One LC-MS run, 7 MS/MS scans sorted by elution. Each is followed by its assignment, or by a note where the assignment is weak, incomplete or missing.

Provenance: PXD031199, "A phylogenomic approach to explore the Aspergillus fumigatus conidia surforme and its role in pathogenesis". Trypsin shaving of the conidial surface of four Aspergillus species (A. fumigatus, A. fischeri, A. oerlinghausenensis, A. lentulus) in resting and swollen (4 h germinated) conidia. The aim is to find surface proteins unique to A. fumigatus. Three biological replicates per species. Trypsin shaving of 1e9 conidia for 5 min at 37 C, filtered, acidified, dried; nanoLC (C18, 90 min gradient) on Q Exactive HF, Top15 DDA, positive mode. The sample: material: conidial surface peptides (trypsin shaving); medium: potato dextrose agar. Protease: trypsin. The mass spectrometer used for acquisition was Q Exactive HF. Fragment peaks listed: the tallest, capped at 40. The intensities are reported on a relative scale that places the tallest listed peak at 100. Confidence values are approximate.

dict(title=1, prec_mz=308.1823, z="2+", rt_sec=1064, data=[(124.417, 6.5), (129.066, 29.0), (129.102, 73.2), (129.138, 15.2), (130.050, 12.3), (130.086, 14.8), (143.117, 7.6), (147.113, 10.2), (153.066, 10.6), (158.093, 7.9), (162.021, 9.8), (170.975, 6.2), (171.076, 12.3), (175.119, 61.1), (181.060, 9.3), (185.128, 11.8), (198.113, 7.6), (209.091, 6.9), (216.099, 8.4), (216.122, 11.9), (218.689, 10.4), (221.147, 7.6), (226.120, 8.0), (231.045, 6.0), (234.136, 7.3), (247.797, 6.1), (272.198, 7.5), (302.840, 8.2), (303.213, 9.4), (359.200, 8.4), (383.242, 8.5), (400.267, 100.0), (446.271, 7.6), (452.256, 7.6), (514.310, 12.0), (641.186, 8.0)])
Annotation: none
Candidates, best first: no peptide assigned

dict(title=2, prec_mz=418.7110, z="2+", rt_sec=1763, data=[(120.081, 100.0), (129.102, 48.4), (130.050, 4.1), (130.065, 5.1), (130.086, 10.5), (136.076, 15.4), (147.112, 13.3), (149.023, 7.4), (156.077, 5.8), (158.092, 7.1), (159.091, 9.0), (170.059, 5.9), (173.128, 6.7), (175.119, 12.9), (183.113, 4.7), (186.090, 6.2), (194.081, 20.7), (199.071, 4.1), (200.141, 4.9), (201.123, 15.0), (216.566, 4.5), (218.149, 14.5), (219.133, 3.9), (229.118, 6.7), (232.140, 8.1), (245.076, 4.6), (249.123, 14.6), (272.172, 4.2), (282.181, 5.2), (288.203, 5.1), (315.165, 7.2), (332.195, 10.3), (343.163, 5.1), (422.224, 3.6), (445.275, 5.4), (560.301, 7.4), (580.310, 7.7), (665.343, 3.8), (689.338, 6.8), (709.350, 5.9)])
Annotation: 120.08 (Imm-F); 129.10 (y1-H2O); 130.09 (y1-NH3); 147.11 (y1); 200.14 (y2-H2O); 201.12 (y2-NH3); 218.15 (y2); 229.12 (int. DL); 245.08 (int. ED); 249.12 (a2); 315.17 (y3-NH3); 332.20 (y3); 445.28 (y4); 560.30 (y5); 689.34 (y6)
Candidates, best first: {"FEDLNAK": 0.98}
Share of listed intensity explained: 61%
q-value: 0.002

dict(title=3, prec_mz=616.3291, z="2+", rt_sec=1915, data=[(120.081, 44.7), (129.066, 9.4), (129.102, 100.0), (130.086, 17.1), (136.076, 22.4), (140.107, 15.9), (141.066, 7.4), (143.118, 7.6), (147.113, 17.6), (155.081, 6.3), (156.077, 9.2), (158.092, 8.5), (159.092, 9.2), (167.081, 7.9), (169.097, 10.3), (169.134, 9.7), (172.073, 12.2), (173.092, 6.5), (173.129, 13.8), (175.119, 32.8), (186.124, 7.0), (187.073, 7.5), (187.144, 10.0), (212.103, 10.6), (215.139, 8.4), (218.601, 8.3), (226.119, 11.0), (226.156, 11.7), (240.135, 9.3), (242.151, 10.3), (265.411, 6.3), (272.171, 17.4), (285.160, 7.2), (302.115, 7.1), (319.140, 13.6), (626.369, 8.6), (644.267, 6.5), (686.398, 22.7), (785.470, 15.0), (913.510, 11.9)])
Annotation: 120.08 (Imm-F); 158.09 (y1-NH3); 172.07 (b2); 175.12 (y1); 302.12 (b3-NH3); 319.14 (b3); 686.40 (y7); 785.47 (y8); 913.51 (y9)
Candidates, best first: {"NGFQVGTPKGAR": 0.85}
Share of listed intensity explained: 29%
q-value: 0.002

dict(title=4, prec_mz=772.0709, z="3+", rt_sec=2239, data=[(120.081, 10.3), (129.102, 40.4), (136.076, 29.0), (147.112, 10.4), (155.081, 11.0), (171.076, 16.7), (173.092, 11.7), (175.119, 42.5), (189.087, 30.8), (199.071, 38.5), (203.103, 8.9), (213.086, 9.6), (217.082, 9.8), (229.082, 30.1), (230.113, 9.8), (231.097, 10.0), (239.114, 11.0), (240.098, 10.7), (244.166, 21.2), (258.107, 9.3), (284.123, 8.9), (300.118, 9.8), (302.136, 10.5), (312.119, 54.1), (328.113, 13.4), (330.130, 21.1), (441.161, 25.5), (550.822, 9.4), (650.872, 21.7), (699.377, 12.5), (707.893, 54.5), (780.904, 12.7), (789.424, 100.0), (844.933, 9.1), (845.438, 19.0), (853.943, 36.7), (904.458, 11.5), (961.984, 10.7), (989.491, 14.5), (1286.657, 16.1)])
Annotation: none
Candidates, best first: none found

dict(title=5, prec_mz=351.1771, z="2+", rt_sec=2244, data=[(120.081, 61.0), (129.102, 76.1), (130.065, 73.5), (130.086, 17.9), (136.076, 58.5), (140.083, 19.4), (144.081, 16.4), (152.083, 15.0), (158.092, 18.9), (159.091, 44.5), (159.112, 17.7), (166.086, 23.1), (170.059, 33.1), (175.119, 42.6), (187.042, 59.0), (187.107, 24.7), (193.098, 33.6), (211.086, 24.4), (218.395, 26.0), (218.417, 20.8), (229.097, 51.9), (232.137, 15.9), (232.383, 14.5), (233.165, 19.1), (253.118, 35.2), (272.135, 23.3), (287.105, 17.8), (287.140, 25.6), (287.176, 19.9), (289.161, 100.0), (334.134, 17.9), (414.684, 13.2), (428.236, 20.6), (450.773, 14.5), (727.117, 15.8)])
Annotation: none
Candidates, best first: none found

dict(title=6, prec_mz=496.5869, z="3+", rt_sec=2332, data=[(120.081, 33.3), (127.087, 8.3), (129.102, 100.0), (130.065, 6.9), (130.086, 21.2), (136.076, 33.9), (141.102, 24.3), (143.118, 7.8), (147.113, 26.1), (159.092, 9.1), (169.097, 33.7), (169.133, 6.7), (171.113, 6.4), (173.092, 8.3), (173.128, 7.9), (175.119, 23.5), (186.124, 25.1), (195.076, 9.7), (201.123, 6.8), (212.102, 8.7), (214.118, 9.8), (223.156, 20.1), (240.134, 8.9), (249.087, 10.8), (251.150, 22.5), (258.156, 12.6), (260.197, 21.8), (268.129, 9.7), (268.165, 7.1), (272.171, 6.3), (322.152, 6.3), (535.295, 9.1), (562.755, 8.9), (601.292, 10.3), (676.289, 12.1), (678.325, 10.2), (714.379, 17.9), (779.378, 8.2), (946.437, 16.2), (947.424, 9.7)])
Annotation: none
Candidates, best first: unassigned

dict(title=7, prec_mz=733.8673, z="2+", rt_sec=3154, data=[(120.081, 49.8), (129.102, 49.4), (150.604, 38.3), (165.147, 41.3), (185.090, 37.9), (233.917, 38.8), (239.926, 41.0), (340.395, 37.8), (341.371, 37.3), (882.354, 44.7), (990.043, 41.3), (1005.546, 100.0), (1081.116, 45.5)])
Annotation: 1005.55 (y9)
Candidates, best first: {"KSMDLNGETSTKR": 0.60}